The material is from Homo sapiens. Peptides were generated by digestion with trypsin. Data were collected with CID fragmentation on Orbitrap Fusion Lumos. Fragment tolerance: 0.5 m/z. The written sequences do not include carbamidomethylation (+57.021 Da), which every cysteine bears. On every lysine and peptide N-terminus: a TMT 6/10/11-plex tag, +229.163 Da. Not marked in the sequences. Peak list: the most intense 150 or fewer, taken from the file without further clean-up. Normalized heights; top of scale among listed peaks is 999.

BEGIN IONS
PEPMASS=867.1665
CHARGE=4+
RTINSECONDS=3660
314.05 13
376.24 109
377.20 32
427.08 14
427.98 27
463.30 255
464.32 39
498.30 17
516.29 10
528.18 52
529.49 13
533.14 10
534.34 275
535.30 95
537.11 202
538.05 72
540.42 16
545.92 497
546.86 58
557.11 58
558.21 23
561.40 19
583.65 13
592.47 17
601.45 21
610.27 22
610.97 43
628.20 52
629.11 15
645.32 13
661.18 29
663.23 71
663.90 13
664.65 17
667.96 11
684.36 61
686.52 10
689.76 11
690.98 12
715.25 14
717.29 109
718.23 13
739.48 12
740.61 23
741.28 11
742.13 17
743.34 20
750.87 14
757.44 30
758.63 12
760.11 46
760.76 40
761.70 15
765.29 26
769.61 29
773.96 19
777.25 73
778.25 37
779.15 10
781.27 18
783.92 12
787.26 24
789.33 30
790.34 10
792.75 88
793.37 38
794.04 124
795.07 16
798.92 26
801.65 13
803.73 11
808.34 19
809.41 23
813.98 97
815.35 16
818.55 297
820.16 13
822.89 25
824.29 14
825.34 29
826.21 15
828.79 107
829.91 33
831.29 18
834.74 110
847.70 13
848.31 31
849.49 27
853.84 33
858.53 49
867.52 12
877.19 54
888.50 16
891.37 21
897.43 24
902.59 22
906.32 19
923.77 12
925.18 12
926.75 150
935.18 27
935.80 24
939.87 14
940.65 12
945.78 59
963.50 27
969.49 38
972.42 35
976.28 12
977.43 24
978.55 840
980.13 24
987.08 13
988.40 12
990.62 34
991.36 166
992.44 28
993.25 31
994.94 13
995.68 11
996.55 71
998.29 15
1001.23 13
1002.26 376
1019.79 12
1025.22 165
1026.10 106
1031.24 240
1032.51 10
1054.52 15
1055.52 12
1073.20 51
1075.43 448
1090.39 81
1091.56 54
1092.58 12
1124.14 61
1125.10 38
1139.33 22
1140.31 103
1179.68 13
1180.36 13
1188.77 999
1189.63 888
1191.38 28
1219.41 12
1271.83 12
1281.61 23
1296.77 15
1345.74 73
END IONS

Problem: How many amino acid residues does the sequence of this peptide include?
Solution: 26 residues long.

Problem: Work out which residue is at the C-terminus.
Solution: K (lysine).

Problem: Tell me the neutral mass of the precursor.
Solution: 3464.637 Da = 4 × (m/z − 1.00728).

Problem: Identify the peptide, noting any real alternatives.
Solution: HVIADQEVMETNRVES[+79.9663]VEPSENEASK
Reliability: 98%

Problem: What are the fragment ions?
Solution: 376.24 [y1] | 377.20 [y1+i] | 463.30 [y2] | 464.32 [y2+i] | 534.34 [y3] | 535.30 [y3+i] | 545.92 [y8(2+)] | 765.29 [b5] | 792.75 [b18(3+) or b19-H3PO4(3+)] | 978.55 [b23(3+)] | 991.36 [b15(2+)] | 1002.26 [b24(3+)] | 1075.43 [b17-H3PO4(2+)] | 1090.39 [y8] | 1091.56 [y8+i] | 1188.77 [b18(2+)]

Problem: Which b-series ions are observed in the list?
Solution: b5, b15, b18, b23 and b24.

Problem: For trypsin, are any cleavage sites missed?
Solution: It contains 1, located after R13.

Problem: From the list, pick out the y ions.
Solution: y1, y2, y3 and y8.

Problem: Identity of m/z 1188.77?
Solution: Ion: b18(2+). m/z: 1188.77. Corresponds to the first 18 residues (HVIADQEVMETNRVESVE), charge 2+.